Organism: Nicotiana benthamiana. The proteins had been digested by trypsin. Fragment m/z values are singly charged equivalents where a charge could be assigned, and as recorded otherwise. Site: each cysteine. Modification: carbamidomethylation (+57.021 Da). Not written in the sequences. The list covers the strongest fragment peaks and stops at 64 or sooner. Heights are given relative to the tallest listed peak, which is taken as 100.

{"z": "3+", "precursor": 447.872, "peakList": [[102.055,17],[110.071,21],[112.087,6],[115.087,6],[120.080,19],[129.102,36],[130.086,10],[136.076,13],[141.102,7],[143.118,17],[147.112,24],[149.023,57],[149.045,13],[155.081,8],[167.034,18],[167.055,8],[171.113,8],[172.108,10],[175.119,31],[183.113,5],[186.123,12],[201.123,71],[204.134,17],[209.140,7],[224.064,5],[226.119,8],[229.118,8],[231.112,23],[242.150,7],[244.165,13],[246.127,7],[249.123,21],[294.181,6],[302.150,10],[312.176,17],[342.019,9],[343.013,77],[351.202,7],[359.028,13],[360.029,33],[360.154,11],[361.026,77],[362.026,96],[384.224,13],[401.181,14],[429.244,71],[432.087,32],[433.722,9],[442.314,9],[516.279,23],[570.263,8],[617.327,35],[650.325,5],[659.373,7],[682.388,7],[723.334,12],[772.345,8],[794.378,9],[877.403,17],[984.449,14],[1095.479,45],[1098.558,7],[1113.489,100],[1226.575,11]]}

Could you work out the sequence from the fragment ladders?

From precursor m/z 447.872 and charge 3+, the neutral mass comes to 1340.594 Da.

Reading from the C-terminal end, the y series starts at water plus a proton (19.018):
y1 175.119: +156.101 = R
y2 312.176: +137.057 = H
y4 570.263: +258.087 = maybe E + E
y 984.449: +414.186 = a gap, not read here
y 1113.489: +129.040 = E
y 1226.575: +113.086 = L/I
Remaining mass between the last y ion and MH+: 115.03 = D

b-ion ladder, read starting at the N-terminus, from a single proton (1.007):
b2 229.118: +228.111 = a gap, perhaps D + L/I, or E + V, or M + P
b 772.345: +543.227 = a gap, not read here

From these steps alone: DLE[414.186][258.087]HR. Mass does not tell L from I, so L stands for either.

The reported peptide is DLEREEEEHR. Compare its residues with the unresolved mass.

414.186: REE, 414.186 by calculation
258.087: EE, 258.085 by calculation
Peptide mass: 1340.596 Da (calculated).

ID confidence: almost certain
Peak labels:
1113.489	y8+
201.123	a2+
1095.479	y8-H2O+
175.119	y1+
110.071	Imm-H
249.123	b4-NH3++
312.176	y2+
102.055	Imm-E
984.449	y7+
1226.575	y9+
570.263	y4+
229.118	b2+
772.345	b6+
112.087	Imm-R-NH3